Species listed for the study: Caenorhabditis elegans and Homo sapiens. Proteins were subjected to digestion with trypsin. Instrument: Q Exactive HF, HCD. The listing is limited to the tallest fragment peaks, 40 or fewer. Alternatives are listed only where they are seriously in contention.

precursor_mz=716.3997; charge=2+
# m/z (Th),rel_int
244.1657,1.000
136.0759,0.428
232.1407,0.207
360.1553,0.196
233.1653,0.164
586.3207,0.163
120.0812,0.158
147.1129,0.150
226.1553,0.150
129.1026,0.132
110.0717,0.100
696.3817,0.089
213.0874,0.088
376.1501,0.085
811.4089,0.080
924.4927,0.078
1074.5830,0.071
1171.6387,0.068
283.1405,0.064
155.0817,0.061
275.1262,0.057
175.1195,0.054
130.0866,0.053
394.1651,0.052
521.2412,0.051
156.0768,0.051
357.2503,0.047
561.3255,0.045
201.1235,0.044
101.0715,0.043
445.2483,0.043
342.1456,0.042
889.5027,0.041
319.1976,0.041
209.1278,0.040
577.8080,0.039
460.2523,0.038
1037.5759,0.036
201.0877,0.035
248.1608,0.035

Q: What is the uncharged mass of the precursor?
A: Neutral mass: 1430.785 Da; formula: (m/z − 1.00728) × 2.

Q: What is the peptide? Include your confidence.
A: FIPGQNTILEATK (0.99)

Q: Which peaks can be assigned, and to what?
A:
- y1, 147.11
- y2, 248.16
- y3, 319.20
- y5, 561.33
- y8, 889.50
- y8++, 445.25
- y10, 1074.58
- y11, 1171.64
- y11++, 586.32
- y1-H2O, 129.10
- y1-NH3, 130.09
- y11-NH3++, 577.81
- a2, 233.17
- int. PGQ, 283.14
- imm Q, 101.07
- imm F, 120.08

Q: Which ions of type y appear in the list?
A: y1, y2, y3, y5, y8, y10 and y11.

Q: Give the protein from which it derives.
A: WD repeat-containing protein 74 (CELE_T06E6.1, O45757, Caenorhabditis elegans), residues 177 to 189.

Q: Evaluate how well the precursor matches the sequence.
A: The m/z should be 716.3957 in theory, so the error is +5.5 ppm.